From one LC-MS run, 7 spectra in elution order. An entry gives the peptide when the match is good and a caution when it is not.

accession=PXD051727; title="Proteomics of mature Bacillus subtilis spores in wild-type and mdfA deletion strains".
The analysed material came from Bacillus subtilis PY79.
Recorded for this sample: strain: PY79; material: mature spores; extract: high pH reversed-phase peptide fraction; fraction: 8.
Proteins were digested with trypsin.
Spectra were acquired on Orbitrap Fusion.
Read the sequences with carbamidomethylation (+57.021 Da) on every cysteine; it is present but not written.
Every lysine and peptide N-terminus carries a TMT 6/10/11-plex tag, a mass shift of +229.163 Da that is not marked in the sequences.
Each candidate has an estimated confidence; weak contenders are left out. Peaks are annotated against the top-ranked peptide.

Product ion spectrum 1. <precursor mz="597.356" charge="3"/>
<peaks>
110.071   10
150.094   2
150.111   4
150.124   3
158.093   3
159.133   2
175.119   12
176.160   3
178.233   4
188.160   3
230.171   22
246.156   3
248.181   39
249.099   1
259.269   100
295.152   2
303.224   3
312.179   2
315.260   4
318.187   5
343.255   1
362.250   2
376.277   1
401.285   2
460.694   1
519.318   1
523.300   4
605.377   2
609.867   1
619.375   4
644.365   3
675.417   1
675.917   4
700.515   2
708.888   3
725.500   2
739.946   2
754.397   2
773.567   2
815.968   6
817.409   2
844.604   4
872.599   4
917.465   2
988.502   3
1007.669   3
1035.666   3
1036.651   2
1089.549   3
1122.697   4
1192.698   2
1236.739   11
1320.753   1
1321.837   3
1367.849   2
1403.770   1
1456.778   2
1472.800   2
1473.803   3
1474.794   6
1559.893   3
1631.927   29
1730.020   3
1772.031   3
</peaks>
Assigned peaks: tag ion at 230.171, y1 at 175.119, b7 at 1236.739, immonium H at 110.071, a1 at 315.260, a4 at 844.604, b6 at 1122.697, b4 at 872.599, b8++ isotope at 675.917, y8 at 988.502, y9 at 1089.549, y1-NH3 at 158.093, a5 at 1007.669, b5 at 1035.666, y6 at 754.397, y7 at 917.465, a3 at 773.567, y2-NH3 at 295.152, b2 at 700.515, b3++ at 401.285, y2 at 312.179, b1 at 343.255, b7-H2O++ at 609.867, b8++ at 675.417
Best candidate: LKTAYSNLQHR at M+1
Certainty: confident
Matched intensity: 29%
Species: Bacillus subtilis
Observed mass: 1789.046 Da (M+1 peak)

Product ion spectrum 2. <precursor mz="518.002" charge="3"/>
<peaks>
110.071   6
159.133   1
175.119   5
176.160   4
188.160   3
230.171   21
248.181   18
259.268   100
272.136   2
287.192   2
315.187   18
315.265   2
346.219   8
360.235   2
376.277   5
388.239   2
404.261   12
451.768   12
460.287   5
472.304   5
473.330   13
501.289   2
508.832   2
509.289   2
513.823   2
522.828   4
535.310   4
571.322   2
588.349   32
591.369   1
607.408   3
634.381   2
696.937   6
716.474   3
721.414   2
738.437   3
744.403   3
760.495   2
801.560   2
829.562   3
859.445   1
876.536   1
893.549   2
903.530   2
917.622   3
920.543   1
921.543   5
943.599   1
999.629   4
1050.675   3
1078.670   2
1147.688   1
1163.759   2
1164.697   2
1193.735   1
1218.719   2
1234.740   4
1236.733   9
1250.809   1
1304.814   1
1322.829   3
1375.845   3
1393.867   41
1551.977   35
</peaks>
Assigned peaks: tag ion at 230.171, y2 at 473.330, y1 at 376.277, b3 at 535.310, y4 at 917.622, a6 at 1050.675, b4 at 634.381, b5 at 721.414, b2 at 388.239, b6 at 1078.670, y6 at 1163.759, b1 at 287.192
Best candidate: GTFVSKPK at M+1
Certainty: probable
Lower-ranked matches: GTFVKSPK at M+1, unlikely
More than one peptide fits the precursor and some of the fragments.
Matched intensity: 13%
Species: Bacillus subtilis
Observed mass: 1550.984 Da (M+1 peak)

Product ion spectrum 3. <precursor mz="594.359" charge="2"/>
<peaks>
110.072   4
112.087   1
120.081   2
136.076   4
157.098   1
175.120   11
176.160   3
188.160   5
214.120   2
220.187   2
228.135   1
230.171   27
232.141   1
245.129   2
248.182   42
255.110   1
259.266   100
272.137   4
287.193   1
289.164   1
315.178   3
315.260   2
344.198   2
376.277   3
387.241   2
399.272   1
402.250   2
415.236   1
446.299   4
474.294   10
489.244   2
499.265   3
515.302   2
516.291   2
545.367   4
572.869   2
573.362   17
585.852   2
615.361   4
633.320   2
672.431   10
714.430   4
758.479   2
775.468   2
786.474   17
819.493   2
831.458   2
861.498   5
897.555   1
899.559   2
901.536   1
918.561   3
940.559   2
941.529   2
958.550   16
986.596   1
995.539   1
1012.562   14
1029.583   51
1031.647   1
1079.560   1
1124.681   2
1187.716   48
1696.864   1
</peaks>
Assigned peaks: parent at 1187.716, tag ion at 230.171, b5 at 786.474, b3 at 573.362, y1 at 175.120, b4 at 672.431, b2 at 474.294, y7 at 861.498, y6 at 714.430, y2-NH3 at 272.137, y5 at 615.361, a2 at 446.299, a3 at 545.367, y4-NH3 at 499.265, parent-NH3++ at 585.852, b6 at 899.559, a5 at 758.479, y4 at 516.291, y3 at 402.250, immonium F at 120.081, y2 at 289.164, immonium R-NH3 at 112.087
Best candidate: PFVVNINR
Certainty: confident
Matched intensity: 38%
Species: Bacillus subtilis
Observed mass: 1186.703 Da

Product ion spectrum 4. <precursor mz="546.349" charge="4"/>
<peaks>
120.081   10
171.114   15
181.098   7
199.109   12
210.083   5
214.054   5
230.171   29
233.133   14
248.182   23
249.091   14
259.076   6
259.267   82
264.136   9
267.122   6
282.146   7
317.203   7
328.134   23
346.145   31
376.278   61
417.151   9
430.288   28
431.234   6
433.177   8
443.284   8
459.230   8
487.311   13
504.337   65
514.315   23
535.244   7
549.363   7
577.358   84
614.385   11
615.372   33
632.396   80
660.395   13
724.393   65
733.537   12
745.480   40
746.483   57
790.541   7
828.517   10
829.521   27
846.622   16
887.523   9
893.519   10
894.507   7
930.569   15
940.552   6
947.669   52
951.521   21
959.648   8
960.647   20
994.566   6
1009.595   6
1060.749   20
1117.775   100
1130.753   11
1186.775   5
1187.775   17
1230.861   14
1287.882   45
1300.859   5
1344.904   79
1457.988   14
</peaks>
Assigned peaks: y6 at 1117.775, b3 at 577.358, y9 at 1344.904, b4 at 724.393, y1 at 376.278, y4 at 947.669, y8 at 1287.882, tag ion at 230.171, b2 at 430.288, b7 at 951.521, y5 at 1060.749, y3 at 846.622, internal IG at 171.114, y10 at 1457.988, y7 at 1230.861, b4-CH4SO at 660.395, y2 at 733.537, immonium F at 120.081, b7-CH4SO at 887.523, a3 at 549.363, b1 at 317.203, b6 at 894.507
Best candidate: SLFM(ox)IGGLGLTLKK at M+1
Certainty: confident
Matched intensity: 48%
Species: Bacillus subtilis
Observed mass: 2181.367 Da (M+1 peak)

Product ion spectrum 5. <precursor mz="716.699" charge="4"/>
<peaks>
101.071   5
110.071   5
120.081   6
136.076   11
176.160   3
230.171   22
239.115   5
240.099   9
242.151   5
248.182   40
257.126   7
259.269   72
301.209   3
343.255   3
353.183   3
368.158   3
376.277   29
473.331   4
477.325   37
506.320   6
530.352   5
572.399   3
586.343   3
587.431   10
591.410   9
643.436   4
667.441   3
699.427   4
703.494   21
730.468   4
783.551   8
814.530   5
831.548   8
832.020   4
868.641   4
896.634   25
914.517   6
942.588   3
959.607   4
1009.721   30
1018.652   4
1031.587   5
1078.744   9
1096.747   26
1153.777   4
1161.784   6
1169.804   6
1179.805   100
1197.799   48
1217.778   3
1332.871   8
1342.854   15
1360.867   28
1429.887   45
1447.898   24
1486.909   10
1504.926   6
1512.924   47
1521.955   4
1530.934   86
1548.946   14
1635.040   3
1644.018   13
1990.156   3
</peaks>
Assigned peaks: b10-H2O at 1530.934, b7 at 1197.799, b9-H2O at 1429.887, y2 at 477.325, b5 at 1009.721, y1 at 376.277, b8 at 1360.867, b6 at 1096.747, b4 at 896.634, b9 at 1447.898, tag ion at 230.171, y4 at 703.494, b8-H2O at 1342.854, b10 at 1548.946, b11-H2O at 1644.018, immonium Y at 136.076, b1 at 587.431, b6-H2O at 1078.744, b3 at 783.551, y5 at 831.548, a8 at 1332.871, internal QQ at 257.126, a7 at 1169.804, internal LQ at 242.151, y5-NH3 at 814.530, immonium Q at 101.071, a4 at 868.641, y6 at 959.607, y3-H2O at 572.399, y6-NH3 at 942.588
Best candidate: KPVIISTYSTLLQQQILTK at M+2
Certainty: confident
Matched intensity: 58%
Species: Bacillus subtilis
Observed mass: 2862.767 Da (M+2 peak)

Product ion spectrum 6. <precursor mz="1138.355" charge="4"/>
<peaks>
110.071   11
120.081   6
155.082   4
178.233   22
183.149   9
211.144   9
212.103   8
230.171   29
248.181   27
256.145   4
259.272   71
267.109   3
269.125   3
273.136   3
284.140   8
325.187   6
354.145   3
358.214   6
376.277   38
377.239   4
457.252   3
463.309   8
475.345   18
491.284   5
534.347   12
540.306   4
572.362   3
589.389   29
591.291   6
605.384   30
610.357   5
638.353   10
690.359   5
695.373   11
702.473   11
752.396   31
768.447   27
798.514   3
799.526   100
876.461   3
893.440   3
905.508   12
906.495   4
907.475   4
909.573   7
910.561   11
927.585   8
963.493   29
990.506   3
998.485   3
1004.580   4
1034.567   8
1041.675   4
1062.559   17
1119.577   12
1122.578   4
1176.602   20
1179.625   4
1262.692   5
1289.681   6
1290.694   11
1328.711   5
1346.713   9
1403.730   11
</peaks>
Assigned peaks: y5 at 799.526, y1 at 376.277, b6 at 752.396, y3 at 589.389, b9 at 963.493, tag ion at 230.171, b12 at 1176.602, y2 at 475.345, b10 at 1062.559, b11 at 1119.577, b15 at 1403.730, y4 at 702.473, b5 at 695.373, immonium H at 110.071, y6-NH3 at 910.561, b4 at 638.353, internal PL-CO at 183.149, b14 at 1346.713, internal PL at 211.144, y6 at 927.585, internal GGP at 212.103, a10 at 1034.567, b13 at 1289.681, internal PLN at 325.187, internal PGGIHE at 591.291, immonium F at 120.081, b3 at 491.284, a4 at 610.357, internal GP at 155.082, b1 at 377.239, internal HE at 267.109, y3-NH3 at 572.362, internal GGPG at 269.125
Best candidate: FGGFGGPGGVGGLGGPGGFGPGGYPGGIHEVSVNQSLLQPLNVK
Certainty: probable
Matched intensity: 61%
Observed mass: 4549.391 Da

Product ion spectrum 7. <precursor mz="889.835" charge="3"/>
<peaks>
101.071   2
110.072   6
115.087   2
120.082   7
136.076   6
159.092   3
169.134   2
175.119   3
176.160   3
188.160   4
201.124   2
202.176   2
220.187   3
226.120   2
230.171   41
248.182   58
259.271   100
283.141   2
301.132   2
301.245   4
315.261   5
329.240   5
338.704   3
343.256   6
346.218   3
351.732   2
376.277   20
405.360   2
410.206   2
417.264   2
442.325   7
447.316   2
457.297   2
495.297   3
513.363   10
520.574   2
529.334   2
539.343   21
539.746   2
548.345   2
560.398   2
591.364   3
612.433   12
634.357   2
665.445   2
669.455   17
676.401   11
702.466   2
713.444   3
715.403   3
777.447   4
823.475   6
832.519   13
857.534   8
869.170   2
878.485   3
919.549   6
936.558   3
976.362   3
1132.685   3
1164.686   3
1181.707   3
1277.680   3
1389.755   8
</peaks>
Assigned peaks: tag ion at 230.171, y2 at 539.343, y1 at 376.277, b5 at 669.455, b6 at 832.519, b4 at 612.433, y3 at 676.401, b3 at 513.363, b12 at 1389.755, b2 at 442.325, immonium F at 120.082, b7 at 919.549, immonium H at 110.072, y4 at 823.475, immonium Y at 136.076, b1 at 329.240, a1 at 301.245, y5 at 936.558, y3++ at 338.704
Best candidate: VIAVGYSN(deam)GANIAASLLFHYK
Certainty: likely
Lower-ranked matches: VIAVGYSNGAN(deam)IAASLLFHYK, unlikely
Species: Bacillus subtilis
Observed mass: 2666.483 Da